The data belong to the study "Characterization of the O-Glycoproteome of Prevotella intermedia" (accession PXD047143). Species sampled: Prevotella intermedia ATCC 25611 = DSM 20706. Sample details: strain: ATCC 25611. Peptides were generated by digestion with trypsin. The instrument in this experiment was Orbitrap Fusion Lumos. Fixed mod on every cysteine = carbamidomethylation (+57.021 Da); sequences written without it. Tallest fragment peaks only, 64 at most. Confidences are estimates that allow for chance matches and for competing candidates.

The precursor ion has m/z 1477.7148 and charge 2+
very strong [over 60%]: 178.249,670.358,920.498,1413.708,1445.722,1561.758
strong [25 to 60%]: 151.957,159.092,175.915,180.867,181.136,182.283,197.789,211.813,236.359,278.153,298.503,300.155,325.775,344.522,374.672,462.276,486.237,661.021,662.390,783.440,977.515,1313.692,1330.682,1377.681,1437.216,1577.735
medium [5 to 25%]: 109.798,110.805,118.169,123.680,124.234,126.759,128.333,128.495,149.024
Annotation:
159.092 imm W
278.153 y_2+
300.155 b_3+
462.276 y_4+
486.237 b_4+
662.390 y_6+
670.358 b_6+
783.440 b_7+
920.498 b_8+
977.515 b_9+
1313.692 y_12-CH4SO+
1377.681 y_12+
1445.722 p-CH4SO++
1577.735 b_15+
Proposed peptide: DLAWIALHGPM[Oxidation]GSPDPM[Oxidation]QTNQSIAIMK [90%]
Modifications: oxidation on M11 and oxidation on M17
Elemental formula: C128H204N34O40S3
Precursor error: +0.5 ppm
Intensity explained: 43%
Bonds covered: 10 of 26